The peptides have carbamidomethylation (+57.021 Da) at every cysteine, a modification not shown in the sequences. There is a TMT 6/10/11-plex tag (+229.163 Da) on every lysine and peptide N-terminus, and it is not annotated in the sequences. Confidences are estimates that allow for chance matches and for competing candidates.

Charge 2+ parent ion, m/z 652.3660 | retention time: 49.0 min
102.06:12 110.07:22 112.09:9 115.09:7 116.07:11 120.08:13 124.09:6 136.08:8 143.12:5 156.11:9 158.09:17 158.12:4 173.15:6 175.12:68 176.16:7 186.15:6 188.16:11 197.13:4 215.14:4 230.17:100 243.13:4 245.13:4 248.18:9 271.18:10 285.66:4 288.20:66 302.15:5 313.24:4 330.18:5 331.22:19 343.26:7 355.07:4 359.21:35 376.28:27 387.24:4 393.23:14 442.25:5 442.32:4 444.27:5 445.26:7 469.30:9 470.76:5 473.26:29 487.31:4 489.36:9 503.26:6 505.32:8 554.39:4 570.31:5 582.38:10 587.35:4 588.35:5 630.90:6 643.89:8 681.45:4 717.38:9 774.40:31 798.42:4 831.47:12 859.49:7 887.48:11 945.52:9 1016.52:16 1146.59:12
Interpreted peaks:
102.06,imm(E)
112.09,imm(R-NH3)
120.08,imm(F)
158.09,y1-NH3
175.12,y1
215.14,internal IE-CO
230.17,whole tag
243.13,internal IE
245.13,internal PF
271.18,y2-NH3
288.20,y2
302.15,internal PFG
331.22,a1
359.21,b1
445.26,a2
473.26,b2
570.31,b3
587.35,y5
717.38,b4
774.40,b5
831.47,y7
859.49,a6
887.48,b6
945.52,y8
1016.52,b7
Candidate peptides:
1. ENPFGIEIR - almost certain
Error: +3.0 ppm | Share of listed intensity explained: 63% | Backbone bonds with an ion: 8 of 8 | Taxon: Mus musculus | Measured neutral mass: 1302.717 Da | Order taken from the database: none

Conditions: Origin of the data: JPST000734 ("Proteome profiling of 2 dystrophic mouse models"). The sample analysed here came from Mus musculus. Sample details: strain: C57BL/6 background; material: tibialis anterior muscle; health: mixed: healthy and Duchenne muscular dystrophy models; multiplexed genotypes: wild type, mdx, mdx52 (3 mice each); fraction: IEF fraction 43. The digesting enzyme was trypsin. Measured on Q Exactive (HCD).